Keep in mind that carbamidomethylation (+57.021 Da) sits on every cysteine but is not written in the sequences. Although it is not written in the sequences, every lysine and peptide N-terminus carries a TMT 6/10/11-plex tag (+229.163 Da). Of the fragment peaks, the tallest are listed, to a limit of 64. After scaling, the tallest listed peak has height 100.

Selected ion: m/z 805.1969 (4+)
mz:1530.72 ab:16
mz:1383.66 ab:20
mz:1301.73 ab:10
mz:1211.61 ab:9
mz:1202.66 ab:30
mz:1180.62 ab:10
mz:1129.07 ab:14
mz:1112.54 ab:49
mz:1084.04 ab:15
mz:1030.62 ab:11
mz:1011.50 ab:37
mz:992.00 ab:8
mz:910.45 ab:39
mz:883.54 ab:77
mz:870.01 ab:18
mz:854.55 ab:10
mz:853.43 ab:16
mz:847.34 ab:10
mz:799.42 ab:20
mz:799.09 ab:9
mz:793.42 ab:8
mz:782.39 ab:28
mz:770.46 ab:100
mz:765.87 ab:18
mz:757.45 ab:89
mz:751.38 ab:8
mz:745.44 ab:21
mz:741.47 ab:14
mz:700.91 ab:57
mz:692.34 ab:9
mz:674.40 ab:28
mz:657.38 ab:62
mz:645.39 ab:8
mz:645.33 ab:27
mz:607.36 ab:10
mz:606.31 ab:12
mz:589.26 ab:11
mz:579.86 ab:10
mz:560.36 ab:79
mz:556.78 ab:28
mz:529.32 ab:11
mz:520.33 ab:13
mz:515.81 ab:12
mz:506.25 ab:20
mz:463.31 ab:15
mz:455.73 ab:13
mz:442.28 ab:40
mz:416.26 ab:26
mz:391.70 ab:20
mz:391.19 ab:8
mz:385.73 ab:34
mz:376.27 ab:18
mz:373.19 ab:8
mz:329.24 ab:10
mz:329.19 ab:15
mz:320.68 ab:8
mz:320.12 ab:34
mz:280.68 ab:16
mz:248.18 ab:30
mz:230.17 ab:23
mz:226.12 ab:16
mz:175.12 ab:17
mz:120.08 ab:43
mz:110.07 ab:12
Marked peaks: 376.27 y1; 463.31 y2; 560.36 y3; 280.68 y3++; 674.40 y4; 745.44 y5; 579.86 b6++; 700.91 b8++; 757.45 b9++; 870.01 b11++; 1180.62 b16++; 657.38 y4-NH3; 329.19 y4-NH3++; 373.19 internal PQF; 589.26 internal PQFTD; 120.08 F immonium; 230.17 whole tag
Top hit: KTLIEDNQLPQFTDEEIANPSK 90%
PTMs: only the fixed ones; Calculated mass: 3216.7487 Da; Matched intensity: 34%; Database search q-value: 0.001; Measured neutral mass: 3216.758 Da
Apparently also in the isolation window: VAEQLIFGDVTTGAHNDLQR, charge 3, m/z 805.09; its peaks: 175.12 y1; 416.26 y3; 529.32 b3; 645.33 y5; 770.46 b5; 782.39 y6; 853.43 y7; 883.54 b6; 910.45 y8; 1011.50 y9; 1030.62 b7; 1112.54 y10; 1202.66 b9; 1211.61 y11; 1301.73 b10; 1383.66 y13; 1530.72 y14

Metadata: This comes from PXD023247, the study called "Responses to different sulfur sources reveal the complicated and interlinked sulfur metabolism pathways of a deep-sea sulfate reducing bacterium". Organism(s): Oceanidesulfovibrio marinus. The sample: run type: fraction series; strain: CS1; material: cells. Digestion of the proteins employed trypsin. The mass spectrometer used was Q Exactive Plus, with HCD as the fragmentation method.